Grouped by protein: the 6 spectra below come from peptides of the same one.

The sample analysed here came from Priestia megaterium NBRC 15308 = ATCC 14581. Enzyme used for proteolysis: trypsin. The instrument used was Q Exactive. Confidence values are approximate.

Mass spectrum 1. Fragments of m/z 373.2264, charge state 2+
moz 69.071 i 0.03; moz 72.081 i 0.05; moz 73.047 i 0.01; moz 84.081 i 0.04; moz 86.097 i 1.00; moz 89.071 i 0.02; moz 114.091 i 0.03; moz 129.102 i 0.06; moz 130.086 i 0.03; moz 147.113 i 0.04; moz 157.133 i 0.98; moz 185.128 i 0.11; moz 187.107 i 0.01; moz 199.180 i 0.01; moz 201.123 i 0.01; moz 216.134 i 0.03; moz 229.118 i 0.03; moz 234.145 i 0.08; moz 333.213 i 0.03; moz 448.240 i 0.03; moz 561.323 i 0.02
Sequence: AIIDVSK (secure)
Matched peaks: 72.081 is imm. V | 84.081 is imm. K-NH3 | 86.097 is imm. L/I | 129.102 is y1-H2O | 130.086 is y1-NH3 | 147.113 is y1 | 157.133 is a2 | 185.128 is b2 | 187.107 is internal VS | 201.123 is internal ID-CO | 216.134 is y2-H2O | 229.118 is internal ID | 234.145 is y2 | 333.213 is y3 | 448.240 is y4 | 561.323 is y5

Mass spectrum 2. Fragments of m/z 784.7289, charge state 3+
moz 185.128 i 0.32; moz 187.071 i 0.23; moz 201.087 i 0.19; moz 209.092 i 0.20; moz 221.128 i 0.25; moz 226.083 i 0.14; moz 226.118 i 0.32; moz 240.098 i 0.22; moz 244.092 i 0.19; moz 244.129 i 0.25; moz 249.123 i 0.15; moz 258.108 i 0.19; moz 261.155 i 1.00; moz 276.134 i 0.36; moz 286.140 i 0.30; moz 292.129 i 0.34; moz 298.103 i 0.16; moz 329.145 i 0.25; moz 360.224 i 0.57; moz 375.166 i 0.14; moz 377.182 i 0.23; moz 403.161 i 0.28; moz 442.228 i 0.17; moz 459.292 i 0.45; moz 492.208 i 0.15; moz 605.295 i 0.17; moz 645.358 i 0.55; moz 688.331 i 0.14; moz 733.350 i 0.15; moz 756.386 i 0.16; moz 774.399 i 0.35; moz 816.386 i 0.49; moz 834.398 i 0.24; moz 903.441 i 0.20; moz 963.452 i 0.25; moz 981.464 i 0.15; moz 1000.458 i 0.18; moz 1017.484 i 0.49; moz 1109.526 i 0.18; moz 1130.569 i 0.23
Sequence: IAEQYQTFQILNEEGEVVNK (secure)
Matched peaks: 185.128 is b2 | 187.071 is internal EG | 201.087 is internal AE | 221.128 is internal TF-CO | 226.083 is internal NE-H2O | 240.098 is internal EQ-H2O | 244.092 is internal NE | 244.129 is y2-NH3 | 249.123 is internal TF | 258.108 is internal EQ | 261.155 is y2 | 276.134 is internal FQ | 286.140 is internal GEV | 292.129 is internal QY | 329.145 is internal AEQ | 360.224 is y3 | 377.182 is internal QTF | 442.228 is b4 | 459.292 is y4 | 492.208 is internal AEQY | 605.295 is b5 | 645.358 is y6 | 733.350 is b6 | 756.386 is y7-H2O | 774.399 is y7 | 816.386 is b7-H2O | 834.398 is b7 | 903.441 is y8 | 963.452 is b8-H2O | 981.464 is b8 | 1000.458 is y9-NH3 | 1017.484 is y9 | 1109.526 is b9 | 1130.569 is y10

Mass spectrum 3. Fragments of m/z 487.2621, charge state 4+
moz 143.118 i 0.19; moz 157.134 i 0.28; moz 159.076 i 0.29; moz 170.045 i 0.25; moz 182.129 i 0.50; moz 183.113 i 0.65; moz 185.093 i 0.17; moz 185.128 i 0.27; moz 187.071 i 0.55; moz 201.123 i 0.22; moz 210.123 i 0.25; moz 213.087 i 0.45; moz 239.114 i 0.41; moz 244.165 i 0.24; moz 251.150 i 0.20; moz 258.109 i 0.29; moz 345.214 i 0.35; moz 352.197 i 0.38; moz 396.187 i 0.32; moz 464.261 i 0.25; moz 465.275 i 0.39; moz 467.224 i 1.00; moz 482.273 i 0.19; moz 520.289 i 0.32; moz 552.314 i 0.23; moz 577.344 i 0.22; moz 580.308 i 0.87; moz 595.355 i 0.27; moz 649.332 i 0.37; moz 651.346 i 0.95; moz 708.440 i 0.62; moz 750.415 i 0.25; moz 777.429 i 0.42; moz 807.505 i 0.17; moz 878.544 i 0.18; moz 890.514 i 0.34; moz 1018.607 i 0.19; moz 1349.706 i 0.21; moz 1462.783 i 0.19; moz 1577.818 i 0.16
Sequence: SALPDLSDEKLKELMTR (secure)
Matched peaks: 159.076 is b2 | 244.165 is a3 | 520.289 is y4 | 649.332 is y5 | 777.429 is y6 | 890.514 is y7 | 1018.607 is y8 | 1349.706 is y11 | 1462.783 is y12 | 1577.818 is y13

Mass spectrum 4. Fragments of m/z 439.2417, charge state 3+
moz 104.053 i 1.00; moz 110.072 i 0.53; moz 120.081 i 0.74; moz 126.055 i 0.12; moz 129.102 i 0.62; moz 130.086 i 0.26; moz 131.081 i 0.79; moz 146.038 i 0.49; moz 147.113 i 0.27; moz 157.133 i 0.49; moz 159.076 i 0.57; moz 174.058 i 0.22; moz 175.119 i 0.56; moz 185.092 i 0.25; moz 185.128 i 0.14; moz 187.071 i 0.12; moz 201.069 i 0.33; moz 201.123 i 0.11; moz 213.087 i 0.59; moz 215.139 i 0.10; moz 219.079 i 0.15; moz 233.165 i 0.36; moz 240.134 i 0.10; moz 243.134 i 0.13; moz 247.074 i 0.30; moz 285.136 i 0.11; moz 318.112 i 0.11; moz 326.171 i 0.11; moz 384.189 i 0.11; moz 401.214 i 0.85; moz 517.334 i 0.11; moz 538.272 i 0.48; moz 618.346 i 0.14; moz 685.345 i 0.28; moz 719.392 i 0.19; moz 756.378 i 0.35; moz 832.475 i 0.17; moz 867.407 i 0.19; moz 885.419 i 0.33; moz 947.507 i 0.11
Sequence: SALPDLSDEKLK (secure)
Matched peaks: 129.102 is y1-H2O | 130.086 is y1-NH3 | 131.081 is a2 | 147.113 is y1 | 159.076 is b2 | 517.334 is y4 | 719.392 is y6 | 832.475 is y7 | 947.507 is y8
Probably co-isolated: MDAIEAFHPER/3 at m/z 439.21, with 175.119 is y1 | 247.074 is b2 | 318.112 is b3 | 401.214 is y3 | 538.272 is y4 | 685.345 is y5 | 756.378 is y6 | 885.419 is y7

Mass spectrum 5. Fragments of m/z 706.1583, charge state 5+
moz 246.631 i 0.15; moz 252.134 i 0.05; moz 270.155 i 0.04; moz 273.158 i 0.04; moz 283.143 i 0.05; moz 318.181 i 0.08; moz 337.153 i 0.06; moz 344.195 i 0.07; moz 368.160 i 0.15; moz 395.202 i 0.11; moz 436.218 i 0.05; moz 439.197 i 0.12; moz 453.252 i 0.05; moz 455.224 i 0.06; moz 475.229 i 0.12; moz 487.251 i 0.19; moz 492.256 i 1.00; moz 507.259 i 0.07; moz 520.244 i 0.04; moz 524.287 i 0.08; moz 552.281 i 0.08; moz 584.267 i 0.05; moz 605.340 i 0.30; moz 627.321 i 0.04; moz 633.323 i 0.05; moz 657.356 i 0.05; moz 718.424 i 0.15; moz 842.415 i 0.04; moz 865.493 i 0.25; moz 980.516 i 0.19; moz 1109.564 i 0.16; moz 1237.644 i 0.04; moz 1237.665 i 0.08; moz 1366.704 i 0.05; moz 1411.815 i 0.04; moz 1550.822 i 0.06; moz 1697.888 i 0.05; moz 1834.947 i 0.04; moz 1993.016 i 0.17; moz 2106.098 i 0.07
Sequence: LGFYAPTAGQEASQIASHFALEKEDFILPGYR (secure)
Matched peaks: 246.631 is y4++ | 318.181 is b3 | 368.160 is internal GFY | 395.202 is y3 | 439.197 is internal GFYA | 455.224 is internal PTAGQ | 475.229 is y4-NH3 | 492.256 is y4 | 520.244 is internal KEDF | 524.287 is a5 | 552.281 is b5 | 584.267 is internal PTAGQE | 605.340 is y5 | 718.424 is y6 | 865.493 is y7 | 980.516 is y8 | 1109.564 is y9 | 1237.665 is y10 | 1366.704 is y11 | 1550.822 is y13 | 1697.888 is y14 | 1834.947 is y15 | 1993.016 is y17 | 2106.098 is y18

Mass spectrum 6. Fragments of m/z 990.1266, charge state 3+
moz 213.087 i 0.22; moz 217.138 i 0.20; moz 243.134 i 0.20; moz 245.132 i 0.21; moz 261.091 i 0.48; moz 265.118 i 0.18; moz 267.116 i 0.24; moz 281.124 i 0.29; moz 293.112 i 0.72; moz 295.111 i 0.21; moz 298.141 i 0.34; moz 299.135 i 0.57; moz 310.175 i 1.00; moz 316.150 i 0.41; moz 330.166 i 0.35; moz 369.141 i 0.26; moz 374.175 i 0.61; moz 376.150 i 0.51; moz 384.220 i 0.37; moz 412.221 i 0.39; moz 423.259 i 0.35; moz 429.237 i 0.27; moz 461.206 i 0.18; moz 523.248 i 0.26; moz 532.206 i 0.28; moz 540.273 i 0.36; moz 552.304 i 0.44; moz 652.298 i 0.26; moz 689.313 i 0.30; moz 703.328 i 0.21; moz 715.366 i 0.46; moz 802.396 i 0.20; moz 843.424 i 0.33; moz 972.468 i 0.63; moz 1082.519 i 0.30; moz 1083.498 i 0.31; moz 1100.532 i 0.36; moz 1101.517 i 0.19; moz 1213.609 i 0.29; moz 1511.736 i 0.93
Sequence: VTDLMEIMYETMPSNLQEQYEIYK (secure)
Matched peaks: 217.138 is internal LM-CO | 243.134 is internal EI | 245.132 is internal LM | 261.091 is internal ME | 265.118 is internal YE-CO | 267.116 is internal MY-CO | 281.124 is internal PSN-H2O | 293.112 is internal YE | 295.111 is internal MY | 298.141 is b3-H2O | 299.135 is internal PSN | 310.175 is y2 | 316.150 is b3 | 330.166 is internal TDL | 374.175 is internal LME | 412.221 is internal PSNL | 423.259 is y3 | 429.237 is b4 | 461.206 is internal TDLM | 552.304 is y4 | 689.313 is b6 | 715.366 is y5 | 802.396 is b7 | 843.424 is y6 | 972.468 is y7 | 1082.519 is y8-H2O | 1083.498 is y8-NH3 | 1100.532 is y8 | 1213.609 is y9 | 1511.736 is y12

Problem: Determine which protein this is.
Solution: Pyruvate dehydrogenase E1 component subunit alpha (pdhA, A0A0B6ALP0).

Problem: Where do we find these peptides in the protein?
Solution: AIIDVSK (8-14), IAEQYQTFQILNEEGEVVNK (19-38), SALPDLSDEKLK (39-50), SALPDLSDEKLKELMTR (39-55), LGFYAPTAGQEASQIASHFALEKEDFILPGYR (75-106), VTDLMEIMYETMPSNLQEQYEIYK (343-366).

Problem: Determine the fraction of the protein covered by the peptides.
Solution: 100 out of 371 residues (27%).